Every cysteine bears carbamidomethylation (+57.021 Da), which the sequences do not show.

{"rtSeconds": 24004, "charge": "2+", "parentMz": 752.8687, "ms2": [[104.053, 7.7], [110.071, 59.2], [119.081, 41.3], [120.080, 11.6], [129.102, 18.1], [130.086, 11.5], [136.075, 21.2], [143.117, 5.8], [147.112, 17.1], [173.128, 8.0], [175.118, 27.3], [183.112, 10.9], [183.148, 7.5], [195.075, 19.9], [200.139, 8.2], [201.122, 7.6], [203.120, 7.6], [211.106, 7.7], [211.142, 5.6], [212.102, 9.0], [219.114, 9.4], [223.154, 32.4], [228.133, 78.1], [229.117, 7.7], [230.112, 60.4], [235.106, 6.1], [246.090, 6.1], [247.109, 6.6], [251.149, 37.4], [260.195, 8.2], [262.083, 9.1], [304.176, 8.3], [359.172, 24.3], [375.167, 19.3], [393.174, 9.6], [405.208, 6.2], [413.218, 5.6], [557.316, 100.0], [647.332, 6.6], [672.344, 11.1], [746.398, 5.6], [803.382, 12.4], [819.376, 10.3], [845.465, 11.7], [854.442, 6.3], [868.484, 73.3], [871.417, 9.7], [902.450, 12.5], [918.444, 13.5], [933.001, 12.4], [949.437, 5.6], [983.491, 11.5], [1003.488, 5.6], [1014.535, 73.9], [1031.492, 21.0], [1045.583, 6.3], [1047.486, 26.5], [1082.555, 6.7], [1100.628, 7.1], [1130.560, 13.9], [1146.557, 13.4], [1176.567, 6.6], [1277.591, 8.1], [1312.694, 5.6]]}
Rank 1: INM(ox)VEVMDPWVR
Confidence: 50%
Alternatives: INMVEVM(ox)DPWVR 50%
What each peak is (top candidate):
* 104.053 = M immonium
* 175.118 = y1
* 200.139 = a2
* 211.106 = b2-NH3
* 228.133 = b2
* 375.167 = b3
* 557.316 = y4
* 672.344 = y5
* 803.382 = y6
* 902.450 = y7
* 1031.492 = y8
* 1130.560 = y9
* 1277.591 = y10

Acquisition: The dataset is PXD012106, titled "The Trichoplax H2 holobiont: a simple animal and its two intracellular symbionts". The sample is from Trichoplax sp. H2. Sample conditions: material: whole animals. The protease used was trypsin. Fragment spectra were generated by HCD and measured on Q Exactive.